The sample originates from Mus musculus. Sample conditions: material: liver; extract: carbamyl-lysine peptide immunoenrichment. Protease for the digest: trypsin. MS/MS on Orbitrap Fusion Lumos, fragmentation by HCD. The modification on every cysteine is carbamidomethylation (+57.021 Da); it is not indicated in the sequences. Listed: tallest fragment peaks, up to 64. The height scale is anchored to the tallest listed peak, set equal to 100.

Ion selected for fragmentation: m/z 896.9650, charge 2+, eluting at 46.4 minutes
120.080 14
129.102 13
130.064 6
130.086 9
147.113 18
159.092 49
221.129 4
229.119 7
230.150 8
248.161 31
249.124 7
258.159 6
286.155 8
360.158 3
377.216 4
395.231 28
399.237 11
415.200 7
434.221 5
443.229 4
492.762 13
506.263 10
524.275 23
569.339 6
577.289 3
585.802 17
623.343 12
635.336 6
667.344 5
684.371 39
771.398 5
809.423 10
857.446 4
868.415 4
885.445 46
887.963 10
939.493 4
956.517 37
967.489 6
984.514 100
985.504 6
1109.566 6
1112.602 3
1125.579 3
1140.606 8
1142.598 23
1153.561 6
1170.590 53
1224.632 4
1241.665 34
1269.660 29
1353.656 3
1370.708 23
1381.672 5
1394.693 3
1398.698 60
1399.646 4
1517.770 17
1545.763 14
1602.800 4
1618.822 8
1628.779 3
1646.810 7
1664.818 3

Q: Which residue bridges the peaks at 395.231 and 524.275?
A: The gap amounts to 129.044; the matching residue is glutamate (E) at residue mass 129.043.

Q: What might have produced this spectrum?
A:
1. RIEGLDSNVWVEFTK (prob. 0.99)

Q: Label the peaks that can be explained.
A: 984.514: b(9); 1398.698: b(12); 1170.590: b(10); 159.092: immonium W; 885.445: b(8); 684.371: b(6); 956.517: a(9); 1241.665: a(11); 248.161: y(2); 1269.660: b(11); 395.231: y(3); 524.275: y(4); 1142.598: a(10); 1370.708: a(12); 147.113: y(1); 1517.770: a(13); 585.802: b(10)(2+); 120.080: immonium F; 1545.763: b(13); 492.762: b(9)(2+); 129.102: y(1)-H2O; 623.343: y(5); 399.237: b(3); 506.263: y(4)-H2O; 809.423: y(6); 887.963: precursor-H2O(2+); 130.086: y(1)-NH3; 230.150: y(2)-H2O; 1618.822: y(14)-H2O; 286.155: internal VW; 415.200: internal WVE; 1646.810: b(14); 249.124: internal FT; 229.119: internal LD; 967.489: b(9)-NH3; 1109.566: y(9); 258.159: internal VW-CO; 569.339: b(5); 635.336: b(11)(2+); 1153.561: b(10)-NH3; 1381.672: b(12)-NH3; 434.221: b(8)-H2O(2+); 771.398: b(7); 667.344: b(6)-NH3; 443.229: b(8)(2+); 868.415: b(8)-NH3; 221.129: internal FT-CO; 377.216: y(3)-H2O; 857.446: a(8); 577.289: b(10)-NH3(2+); 1394.693: y(12)

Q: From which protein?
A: Kynurenine--oxoglutarate transaminase 3 (Kyat3, Q71RI9), residues 45 to 59.